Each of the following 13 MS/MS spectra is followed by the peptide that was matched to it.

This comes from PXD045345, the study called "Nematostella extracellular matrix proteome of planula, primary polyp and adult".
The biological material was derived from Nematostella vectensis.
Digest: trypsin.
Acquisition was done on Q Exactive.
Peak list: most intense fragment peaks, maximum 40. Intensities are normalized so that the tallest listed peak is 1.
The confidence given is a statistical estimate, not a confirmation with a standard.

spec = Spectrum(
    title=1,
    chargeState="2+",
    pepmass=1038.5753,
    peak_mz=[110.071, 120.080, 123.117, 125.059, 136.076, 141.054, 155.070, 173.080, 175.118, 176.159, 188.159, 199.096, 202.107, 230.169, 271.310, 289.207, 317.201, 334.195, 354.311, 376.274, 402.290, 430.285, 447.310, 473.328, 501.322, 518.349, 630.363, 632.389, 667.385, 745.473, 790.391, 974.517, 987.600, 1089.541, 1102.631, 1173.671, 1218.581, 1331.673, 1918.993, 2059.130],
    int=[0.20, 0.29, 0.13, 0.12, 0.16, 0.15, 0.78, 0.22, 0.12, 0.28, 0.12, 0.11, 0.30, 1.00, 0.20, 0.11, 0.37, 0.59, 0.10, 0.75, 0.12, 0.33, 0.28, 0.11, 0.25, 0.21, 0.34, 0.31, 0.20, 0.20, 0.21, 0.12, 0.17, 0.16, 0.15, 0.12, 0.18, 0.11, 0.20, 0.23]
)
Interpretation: (tmt)-SIAEC(cam)LADELINAAK(tmt) (0.99)
Share of listed intensity explained: 55%
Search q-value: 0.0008
Observed mass: 2075.136 Da
Annotated peaks:
230.169 tag ion
376.274 y1+
317.201 b1+
630.363 b4+
430.285 b2+
632.389 y4+
447.310 y2+
501.322 b3+
518.349 y3+
790.391 b5+
745.473 y5+
1218.581 b9+
987.600 y7+
1089.541 b8+
1102.631 y8+
1173.671 y9+
974.517 b7+
402.290 a2+
1331.673 b10+
473.328 a3+
289.207 a1+

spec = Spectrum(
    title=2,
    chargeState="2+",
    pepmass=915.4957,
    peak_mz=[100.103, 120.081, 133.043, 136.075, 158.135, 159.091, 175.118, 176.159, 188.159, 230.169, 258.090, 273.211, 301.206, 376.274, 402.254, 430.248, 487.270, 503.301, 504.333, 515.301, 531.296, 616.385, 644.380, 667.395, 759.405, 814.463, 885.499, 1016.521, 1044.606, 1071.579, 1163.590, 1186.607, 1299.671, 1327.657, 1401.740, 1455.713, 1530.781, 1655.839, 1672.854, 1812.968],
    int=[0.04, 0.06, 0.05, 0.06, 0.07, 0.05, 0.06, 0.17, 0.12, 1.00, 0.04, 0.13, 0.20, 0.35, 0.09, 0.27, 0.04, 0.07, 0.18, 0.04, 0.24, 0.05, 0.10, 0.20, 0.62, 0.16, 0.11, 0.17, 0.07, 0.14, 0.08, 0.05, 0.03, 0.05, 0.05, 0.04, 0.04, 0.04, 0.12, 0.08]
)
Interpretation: (tmt)-AETIDWAFYQK(tmt) (0.99)
Share of listed intensity explained: 80%
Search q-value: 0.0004
Observed mass: 1828.977 Da
Annotated peaks:
230.169 tag ion
759.405 b5+
376.274 y1+
430.248 b2+
531.296 b3+
301.206 b1+
667.395 y3+
504.333 y2+
1016.521 b7+
814.463 y4+
1071.579 y6+
273.211 a1+
885.499 y5+
644.380 b4+
402.254 a2+
1163.590 b8+
503.301 a3+
136.075 imm Y
120.081 imm F
159.091 imm W
1186.607 y7+
616.385 a4+

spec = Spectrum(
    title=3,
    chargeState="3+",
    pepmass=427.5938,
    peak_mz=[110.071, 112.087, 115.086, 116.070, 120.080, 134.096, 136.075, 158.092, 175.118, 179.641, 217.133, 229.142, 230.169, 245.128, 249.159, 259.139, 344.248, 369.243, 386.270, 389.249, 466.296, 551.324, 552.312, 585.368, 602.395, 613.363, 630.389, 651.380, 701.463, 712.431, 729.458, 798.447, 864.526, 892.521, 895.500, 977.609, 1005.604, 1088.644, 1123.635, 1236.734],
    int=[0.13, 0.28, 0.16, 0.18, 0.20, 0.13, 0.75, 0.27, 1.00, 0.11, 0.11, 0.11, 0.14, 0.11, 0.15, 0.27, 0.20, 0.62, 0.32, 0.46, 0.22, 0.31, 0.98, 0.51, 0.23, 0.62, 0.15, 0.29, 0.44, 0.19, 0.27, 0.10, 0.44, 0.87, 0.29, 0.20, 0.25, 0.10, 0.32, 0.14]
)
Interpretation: (tmt)-RPFVYITR (0.99)
Share of listed intensity explained: 76%
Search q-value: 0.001
Observed mass: 1279.760 Da
Annotated peaks:
175.118 y1+
552.312 y4+
892.521 b5+
136.075 imm Y
613.363 b3-NH3+
389.249 y3+
864.526 a5+
701.463 a4+
386.270 b1+
651.380 y5+
895.500 y7+
112.087 imm R-NH3
729.458 b4+
158.092 y1-NH3+
259.139 y2-NH3+
1005.604 b6+
602.395 a3+
466.296 b2-NH3+
977.609 a6+
120.080 imm F
712.431 b4-NH3+
630.389 b3+
230.169 tag ion
217.133 int PF-CO
245.128 int PF
798.447 y6+
1088.644 b7-H2O+

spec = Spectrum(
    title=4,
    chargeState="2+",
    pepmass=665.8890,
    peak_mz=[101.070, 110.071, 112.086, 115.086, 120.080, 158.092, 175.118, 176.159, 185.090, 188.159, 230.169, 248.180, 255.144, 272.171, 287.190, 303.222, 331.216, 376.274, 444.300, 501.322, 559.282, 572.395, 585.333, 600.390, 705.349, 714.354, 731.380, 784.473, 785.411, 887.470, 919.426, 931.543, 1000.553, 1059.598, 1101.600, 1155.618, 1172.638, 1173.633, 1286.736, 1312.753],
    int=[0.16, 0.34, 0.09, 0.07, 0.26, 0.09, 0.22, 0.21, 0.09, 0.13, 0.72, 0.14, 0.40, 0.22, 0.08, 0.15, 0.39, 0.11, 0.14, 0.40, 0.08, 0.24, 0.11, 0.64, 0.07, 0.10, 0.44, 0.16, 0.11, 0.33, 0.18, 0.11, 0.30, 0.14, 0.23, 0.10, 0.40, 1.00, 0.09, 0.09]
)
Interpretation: (tmt)-TIGVPSFQPR (0.99)
Share of listed intensity explained: 62%
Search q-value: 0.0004
Observed mass: 1329.763 Da
Annotated peaks:
230.169 tag ion
600.390 b4+
731.380 y6+
501.322 b3+
255.144 y2-NH3+
331.216 b1+
887.470 y8+
1000.553 y9+
120.080 imm F
572.395 a4+
175.118 y1+
272.171 y2+
784.473 b6+
101.070 imm Q
303.222 a1+
444.300 b2+
1059.598 b8+
931.543 b7+
714.354 y6-NH3+
158.092 y1-NH3+
112.086 imm R-NH3
185.090 int PS

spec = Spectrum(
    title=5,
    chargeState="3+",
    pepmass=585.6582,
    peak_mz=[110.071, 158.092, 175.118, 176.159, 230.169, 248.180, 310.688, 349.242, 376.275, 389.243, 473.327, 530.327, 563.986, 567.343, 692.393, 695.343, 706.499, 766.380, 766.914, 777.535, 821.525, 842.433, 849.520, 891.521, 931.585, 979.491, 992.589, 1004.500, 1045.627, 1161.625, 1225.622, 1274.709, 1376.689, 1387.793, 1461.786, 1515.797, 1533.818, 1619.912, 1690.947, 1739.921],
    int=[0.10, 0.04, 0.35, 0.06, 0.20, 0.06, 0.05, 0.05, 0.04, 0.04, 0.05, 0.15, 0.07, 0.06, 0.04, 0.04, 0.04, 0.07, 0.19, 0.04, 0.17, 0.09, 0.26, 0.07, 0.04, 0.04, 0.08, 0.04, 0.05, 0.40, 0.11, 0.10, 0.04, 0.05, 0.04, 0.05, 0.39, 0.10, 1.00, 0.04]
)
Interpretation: (tmt)-FK(tmt)DM(ox)NDIIER (0.90)
Share of listed intensity explained: 41%
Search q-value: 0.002
Observed mass: 1753.953 Da
Annotated peaks:
1161.625 b6-CH4SO+
175.118 y1+
849.520 b3+
230.169 tag ion
821.525 a3+
530.327 y4+
1225.622 b6+
1274.709 b7-CH4SO+
842.433 y7-CH4SO+
349.242 a1+
1387.793 b8-CH4SO+
158.092 y1-NH3+
706.499 a2+

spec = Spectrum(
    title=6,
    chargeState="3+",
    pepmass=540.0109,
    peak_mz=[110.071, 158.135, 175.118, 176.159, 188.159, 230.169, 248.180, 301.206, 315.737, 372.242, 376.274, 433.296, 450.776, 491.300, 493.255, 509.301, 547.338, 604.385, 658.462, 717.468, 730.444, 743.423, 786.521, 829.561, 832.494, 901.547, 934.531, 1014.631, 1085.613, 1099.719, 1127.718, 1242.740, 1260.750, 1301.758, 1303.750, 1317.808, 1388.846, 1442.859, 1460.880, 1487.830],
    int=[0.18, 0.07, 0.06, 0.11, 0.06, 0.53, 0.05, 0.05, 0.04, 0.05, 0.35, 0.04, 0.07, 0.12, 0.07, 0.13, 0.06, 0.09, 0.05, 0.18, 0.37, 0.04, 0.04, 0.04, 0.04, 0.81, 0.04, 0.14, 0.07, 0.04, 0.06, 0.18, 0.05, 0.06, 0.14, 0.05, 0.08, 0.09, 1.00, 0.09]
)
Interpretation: (tmt)-AK(tmt)QDLIDK(tmt) (0.99)
Share of listed intensity explained: 47%
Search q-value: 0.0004
Observed mass: 1617.011 Da
Annotated peaks:
901.547 b4+
230.169 tag ion
376.274 y1+
1242.740 b7+
717.468 y4+
1014.631 b5+
491.300 y2+
604.385 y3+
1127.718 b6+
301.206 b1+
1317.808 y7+
658.462 b2+
832.494 y5+
1099.719 a6+
786.521 b3+

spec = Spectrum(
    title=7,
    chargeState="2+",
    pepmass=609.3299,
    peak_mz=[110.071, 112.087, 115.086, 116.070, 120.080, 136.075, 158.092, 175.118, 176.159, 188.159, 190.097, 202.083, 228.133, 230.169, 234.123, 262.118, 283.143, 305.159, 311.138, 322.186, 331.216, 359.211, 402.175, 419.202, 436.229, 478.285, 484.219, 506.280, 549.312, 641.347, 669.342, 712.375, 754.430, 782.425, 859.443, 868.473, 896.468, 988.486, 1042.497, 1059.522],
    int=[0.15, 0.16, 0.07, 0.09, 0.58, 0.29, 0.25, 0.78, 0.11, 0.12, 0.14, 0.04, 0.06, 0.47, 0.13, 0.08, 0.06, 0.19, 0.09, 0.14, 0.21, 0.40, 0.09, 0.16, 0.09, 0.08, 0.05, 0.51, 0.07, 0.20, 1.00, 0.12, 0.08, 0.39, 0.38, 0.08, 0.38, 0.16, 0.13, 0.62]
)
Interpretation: (tmt)-EFYINFR (0.99)
Share of listed intensity explained: 81%
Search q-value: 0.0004
Observed mass: 1216.645 Da
Annotated peaks:
669.342 b3+
175.118 y1+
120.080 imm F
506.280 b2+
230.169 tag ion
359.211 b1+
782.425 b4+
896.468 b5+
859.443 y6+
136.075 imm Y
158.092 y1-NH3+
331.216 a1+
641.347 a3+
305.159 y2-NH3+
419.202 y3-NH3+
112.087 imm R-NH3
322.186 y2+
234.123 int NF-CO
712.375 y5+
311.138 int FY
436.229 y3+
478.285 a2+
868.473 a5+
262.118 int NF
754.430 a4+
549.312 y4+
283.143 int FY-CO
228.133 int IN

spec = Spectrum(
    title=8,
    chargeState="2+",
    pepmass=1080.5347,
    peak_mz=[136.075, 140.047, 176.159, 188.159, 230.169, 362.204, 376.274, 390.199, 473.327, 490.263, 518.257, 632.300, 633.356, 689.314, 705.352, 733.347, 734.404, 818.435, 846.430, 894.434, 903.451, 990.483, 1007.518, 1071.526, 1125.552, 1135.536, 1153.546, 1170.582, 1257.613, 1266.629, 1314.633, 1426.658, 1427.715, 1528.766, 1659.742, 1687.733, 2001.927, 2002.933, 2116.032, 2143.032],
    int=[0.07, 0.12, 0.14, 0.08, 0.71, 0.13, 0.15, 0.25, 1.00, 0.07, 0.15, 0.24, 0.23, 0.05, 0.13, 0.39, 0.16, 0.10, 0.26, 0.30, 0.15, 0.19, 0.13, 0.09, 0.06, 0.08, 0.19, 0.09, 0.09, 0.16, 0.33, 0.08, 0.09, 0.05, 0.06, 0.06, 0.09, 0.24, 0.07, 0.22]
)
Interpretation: (tmt)-C(cam)QNTIGSYIC(cam)TC(cam)PK(tmt) (0.99)
Share of listed intensity explained: 86%
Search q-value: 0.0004
Observed mass: 2159.055 Da
Annotated peaks:
473.327 y2+
230.169 tag ion
733.347 b4+
1314.633 y9+
894.434 y5+
846.430 b5+
390.199 b1+
632.300 b3+
633.356 y3+
990.483 b7+
1153.546 b8+
734.404 y4+
1266.629 b9+
903.451 b6+
518.257 b2+
376.274 y1+
1007.518 y6+
705.352 y10-H2O++
362.204 a1+
818.435 a5+
1170.582 y7+
1427.715 y10+
1071.526 p-H2O++
1257.613 y8+
1135.536 b8-H2O+
1426.658 b10+
490.263 a2+
136.075 imm Y
1687.733 b12+
1659.742 a12+
1125.552 a8+
1528.766 y11+

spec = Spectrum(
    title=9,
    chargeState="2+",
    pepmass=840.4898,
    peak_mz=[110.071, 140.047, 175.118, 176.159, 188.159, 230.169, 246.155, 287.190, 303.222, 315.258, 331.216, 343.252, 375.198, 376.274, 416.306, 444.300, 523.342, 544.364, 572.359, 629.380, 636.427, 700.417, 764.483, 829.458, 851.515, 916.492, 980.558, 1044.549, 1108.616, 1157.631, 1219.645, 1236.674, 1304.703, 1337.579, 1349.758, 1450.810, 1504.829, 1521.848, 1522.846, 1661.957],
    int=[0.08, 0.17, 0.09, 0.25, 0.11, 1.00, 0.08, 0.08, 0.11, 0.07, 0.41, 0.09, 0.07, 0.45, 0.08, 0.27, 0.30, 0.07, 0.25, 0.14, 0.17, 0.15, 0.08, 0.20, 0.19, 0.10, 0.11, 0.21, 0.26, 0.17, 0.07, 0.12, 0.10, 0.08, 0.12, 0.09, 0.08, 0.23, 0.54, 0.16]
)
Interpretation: (tmt)-TLQGAESQLFK(tmt) (0.99)
Share of listed intensity explained: 69%
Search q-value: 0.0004
Observed mass: 1678.965 Da
Annotated peaks:
230.169 tag ion
376.274 y1+
331.216 b1+
523.342 y2+
444.300 b2+
1108.616 y8+
572.359 b3+
1044.549 b8+
829.458 b6+
851.515 y5+
636.427 y3+
1157.631 b9+
700.417 b5+
629.380 b4+
1349.758 y10+
1236.674 y9+
980.558 y6+
303.222 a1+
916.492 b7+
1304.703 b10+
416.306 a2+
764.483 y4+
1219.645 y9-NH3+
544.364 a3+

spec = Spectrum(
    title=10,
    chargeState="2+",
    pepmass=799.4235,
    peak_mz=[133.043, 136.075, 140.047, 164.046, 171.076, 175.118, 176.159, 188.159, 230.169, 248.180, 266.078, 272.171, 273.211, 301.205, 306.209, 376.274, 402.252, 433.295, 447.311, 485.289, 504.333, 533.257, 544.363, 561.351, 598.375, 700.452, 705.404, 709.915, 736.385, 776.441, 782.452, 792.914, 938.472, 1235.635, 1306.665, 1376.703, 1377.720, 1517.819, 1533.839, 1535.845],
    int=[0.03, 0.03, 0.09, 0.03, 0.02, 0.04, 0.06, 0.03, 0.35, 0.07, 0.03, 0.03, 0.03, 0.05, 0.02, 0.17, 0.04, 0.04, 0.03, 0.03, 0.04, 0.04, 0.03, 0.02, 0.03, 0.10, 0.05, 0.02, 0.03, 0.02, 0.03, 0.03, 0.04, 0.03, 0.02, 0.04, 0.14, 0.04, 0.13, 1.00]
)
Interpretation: (tmt)-ATM(ox)IC(cam)AGSQGK(tmt) (0.90)
Share of listed intensity explained: 28%
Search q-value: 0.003
Observed mass: 1596.832 Da
Annotated peaks:
230.169 tag ion
376.274 y1+
301.205 b1+
705.404 y5+
433.295 y2+
402.252 b2+
133.043 imm C(cam)
485.289 b3-CH4SO+
273.211 a1+
598.375 b4-CH4SO+
776.441 y6+
561.351 y3+

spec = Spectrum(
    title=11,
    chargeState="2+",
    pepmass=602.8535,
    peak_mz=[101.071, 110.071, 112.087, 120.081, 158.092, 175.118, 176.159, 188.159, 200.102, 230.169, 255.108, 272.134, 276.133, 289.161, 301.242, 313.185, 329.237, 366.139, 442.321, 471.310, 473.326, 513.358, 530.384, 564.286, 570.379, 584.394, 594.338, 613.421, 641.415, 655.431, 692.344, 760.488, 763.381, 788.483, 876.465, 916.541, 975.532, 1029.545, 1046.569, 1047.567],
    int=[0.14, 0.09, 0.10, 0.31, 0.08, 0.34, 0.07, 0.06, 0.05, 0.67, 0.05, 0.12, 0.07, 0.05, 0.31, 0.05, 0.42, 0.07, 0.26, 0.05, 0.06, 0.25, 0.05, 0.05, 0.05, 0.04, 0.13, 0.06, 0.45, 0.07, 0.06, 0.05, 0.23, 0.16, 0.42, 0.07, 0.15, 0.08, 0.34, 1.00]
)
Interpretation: (tmt)-VIAQFQNR (0.99)
Share of listed intensity explained: 69%
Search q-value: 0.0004
Observed mass: 1203.692 Da
Annotated peaks:
230.169 tag ion
641.415 b4+
329.237 b1+
876.465 y7+
175.118 y1+
120.081 imm F
301.242 a1+
442.321 b2+
513.358 b3+
763.381 y6+
788.483 b5+
101.071 imm Q
594.338 p-NH3++
272.134 y2-NH3+
112.087 imm R-NH3
158.092 y1-NH3+
916.541 b6+
276.133 int QF
613.421 a4+
692.344 y5+
564.286 y4+
760.488 a5+
289.161 y2+
200.102 int AQ
313.185 int IAQ

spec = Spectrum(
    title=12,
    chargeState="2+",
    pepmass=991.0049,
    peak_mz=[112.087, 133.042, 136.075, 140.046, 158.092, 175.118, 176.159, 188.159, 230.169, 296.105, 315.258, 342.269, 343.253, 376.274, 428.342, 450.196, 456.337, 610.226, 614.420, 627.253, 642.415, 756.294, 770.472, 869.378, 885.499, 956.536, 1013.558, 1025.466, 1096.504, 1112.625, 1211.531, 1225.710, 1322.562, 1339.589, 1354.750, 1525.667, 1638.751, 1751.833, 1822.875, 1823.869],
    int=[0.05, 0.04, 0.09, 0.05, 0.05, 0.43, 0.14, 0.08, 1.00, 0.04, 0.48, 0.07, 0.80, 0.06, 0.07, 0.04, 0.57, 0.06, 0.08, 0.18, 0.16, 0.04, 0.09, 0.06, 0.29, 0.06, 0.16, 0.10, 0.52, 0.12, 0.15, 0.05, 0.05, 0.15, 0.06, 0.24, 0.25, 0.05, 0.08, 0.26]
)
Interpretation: (tmt)-ILWQDAGVLEC(cam)YER (0.99)
Share of listed intensity explained: 89%
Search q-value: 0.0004
Observed mass: 1979.995 Da
Annotated peaks:
230.169 tag ion
343.253 b1+
456.337 b2+
1096.504 y9+
315.258 a1+
175.118 y1+
885.499 b5+
1638.751 y13+
1525.667 y12+
627.253 y4+
642.415 b3+
1013.558 b7+
1339.589 y11+
1211.531 y10+
1112.625 b8+
1025.466 y8+
770.472 b4+
136.075 imm Y
614.420 a3+
428.342 a2+
956.536 b6+
869.378 y6+
1354.750 b10+
610.226 y4-NH3+
1322.562 y11-NH3+
1225.710 b9+
112.087 imm R-NH3
158.092 y1-NH3+
450.196 y3-NH3+
133.042 imm C(cam)
756.294 y5+

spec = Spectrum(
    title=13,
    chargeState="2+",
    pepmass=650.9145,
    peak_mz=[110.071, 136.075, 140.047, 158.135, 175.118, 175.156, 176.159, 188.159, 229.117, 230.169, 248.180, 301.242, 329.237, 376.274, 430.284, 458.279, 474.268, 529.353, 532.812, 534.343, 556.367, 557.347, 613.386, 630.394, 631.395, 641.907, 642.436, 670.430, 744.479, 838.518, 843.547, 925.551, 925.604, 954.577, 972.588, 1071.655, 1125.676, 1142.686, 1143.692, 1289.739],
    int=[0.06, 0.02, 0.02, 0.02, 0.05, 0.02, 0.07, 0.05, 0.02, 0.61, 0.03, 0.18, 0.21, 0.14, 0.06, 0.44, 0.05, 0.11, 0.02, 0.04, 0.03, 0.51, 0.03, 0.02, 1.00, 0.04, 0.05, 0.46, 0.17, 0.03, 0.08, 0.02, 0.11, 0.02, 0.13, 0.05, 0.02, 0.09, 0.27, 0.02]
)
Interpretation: (tmt)-VEVIPASK(tmt) (0.99)
Share of listed intensity explained: 81%
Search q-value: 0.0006
Observed mass: 1299.814 Da
Annotated peaks:
631.395 y4+
230.169 tag ion
557.347 b3+
670.430 b4+
458.279 b2+
329.237 b1+
301.242 a1+
744.479 y5+
376.274 y1+
972.588 y7+
529.353 a3+
843.547 y6+
430.284 a2+
642.436 a4+
534.343 y3+
641.907 p-H2O++
613.386 y4-H2O+
838.518 b6+
229.117 int EV
954.577 y7-H2O+
925.551 b7+